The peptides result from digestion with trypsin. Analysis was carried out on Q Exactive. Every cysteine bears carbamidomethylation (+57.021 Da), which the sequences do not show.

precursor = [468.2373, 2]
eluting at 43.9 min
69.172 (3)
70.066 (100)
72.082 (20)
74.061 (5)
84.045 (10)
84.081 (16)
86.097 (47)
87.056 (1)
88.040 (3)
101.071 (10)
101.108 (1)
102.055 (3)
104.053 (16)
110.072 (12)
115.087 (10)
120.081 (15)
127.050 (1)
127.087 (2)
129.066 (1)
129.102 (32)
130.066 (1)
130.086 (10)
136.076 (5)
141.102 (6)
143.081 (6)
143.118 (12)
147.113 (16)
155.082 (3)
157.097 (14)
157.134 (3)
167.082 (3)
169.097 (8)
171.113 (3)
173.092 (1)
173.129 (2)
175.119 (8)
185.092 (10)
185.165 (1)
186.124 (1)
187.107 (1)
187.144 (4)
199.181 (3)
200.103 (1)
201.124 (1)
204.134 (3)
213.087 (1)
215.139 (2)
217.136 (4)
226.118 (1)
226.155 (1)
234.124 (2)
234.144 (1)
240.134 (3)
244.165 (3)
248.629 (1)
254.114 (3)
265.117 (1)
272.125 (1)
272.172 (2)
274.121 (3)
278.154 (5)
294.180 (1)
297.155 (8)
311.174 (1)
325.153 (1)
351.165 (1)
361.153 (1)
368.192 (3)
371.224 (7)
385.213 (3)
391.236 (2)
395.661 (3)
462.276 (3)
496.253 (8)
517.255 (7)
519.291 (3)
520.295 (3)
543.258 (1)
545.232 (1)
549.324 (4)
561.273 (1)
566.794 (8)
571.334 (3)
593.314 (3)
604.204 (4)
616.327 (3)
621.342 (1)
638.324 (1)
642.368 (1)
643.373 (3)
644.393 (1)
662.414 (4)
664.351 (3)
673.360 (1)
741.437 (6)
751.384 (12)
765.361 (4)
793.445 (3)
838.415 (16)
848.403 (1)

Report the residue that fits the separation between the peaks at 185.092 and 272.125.
Observed 87.033, residue mass 87.032, matched to serine (S).

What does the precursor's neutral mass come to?
The calculation (m/z − 1.00728) × 2 returns 934.460 Da.

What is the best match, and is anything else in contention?
PSSAMALMK
Confidence in the match: 99%

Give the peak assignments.
Imm-P	70.066
Imm-K-NH3	84.081
Imm-L/I	86.097
Imm-K	101.108
Imm-M	104.053
y1-H2O+	129.102
y1-NH3+	130.086
y1+	147.113
a2+	157.097
b2-H2O+	167.082
b2+	185.092
b3-H2O+	254.114
b3+	272.125
int AMA	274.121
y2+	278.154
b4-H2O+	325.153
int SAMA	361.153
y3+	391.236
y4+	462.276
b6+	545.232
y5+	593.314
y6+	664.351
y7+	751.384
y8+	838.415

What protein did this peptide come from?
Aminopeptidase (LMG27198_19140, A0A9W6GTQ9, Methylocystis echinoides), residues 238 to 246 (shared; other genes: 2).

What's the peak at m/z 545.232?
The peak at m/z 545.232 is b6+: the first 6 residues (PSSAMA), charge 1+.